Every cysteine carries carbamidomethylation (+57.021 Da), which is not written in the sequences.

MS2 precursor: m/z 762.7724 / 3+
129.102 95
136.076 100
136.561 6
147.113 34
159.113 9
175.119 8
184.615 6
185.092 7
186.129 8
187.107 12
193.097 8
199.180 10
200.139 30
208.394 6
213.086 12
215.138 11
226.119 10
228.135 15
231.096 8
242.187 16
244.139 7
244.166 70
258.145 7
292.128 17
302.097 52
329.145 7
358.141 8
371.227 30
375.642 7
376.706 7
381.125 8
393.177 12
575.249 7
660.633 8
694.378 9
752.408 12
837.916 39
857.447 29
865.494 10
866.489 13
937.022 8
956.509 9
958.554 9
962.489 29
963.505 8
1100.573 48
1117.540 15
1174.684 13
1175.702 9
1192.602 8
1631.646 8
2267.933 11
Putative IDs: {"LKELADVIETPLVLHGGSGIPK": "90%"}
Molecular formula: C104H176N26O31
Monoisotopic mass: 2285.2995 Da
Precursor error: -1.8 ppm
Intensity explained: 35%
Backbone bonds with an ion: 9 of 21
Source protein: Fructose-1,6-bisphosphate aldolase, class II (BSQ49_08535, A0A3Q8CKL4)
Position in protein: 193-214
Species: Liquorilactobacillus hordei
Observed mass: 2285.295 Da
Residues whose order the peaks leave open: L1-K2, L4-A5, D6-T10, P11-V13, H15-S18, G19-I20
What each peak is:
129.102 → y1-H2O
147.113 → y1
242.187 → b2
244.166 → y2
258.145 → internal SGI
371.227 → b3
376.706 → y8++
694.378 → y14-NH3++
752.408 → y8
865.494 → y9
866.489 → y17++
937.022 → b18++
958.554 → y19++
1174.684 → y12

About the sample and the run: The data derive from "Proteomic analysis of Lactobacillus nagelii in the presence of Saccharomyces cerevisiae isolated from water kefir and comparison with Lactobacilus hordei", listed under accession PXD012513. The sample: organism: Liquorilactobacillus hordei; strain: TMW 1.1822; material: whole culture cells; treatment: none (single culture); time: 10 hour; medium: water kefir medium. The enzyme used for digestion was trypsin. How were the spectra acquired? On Q Exactive HF, using HCD.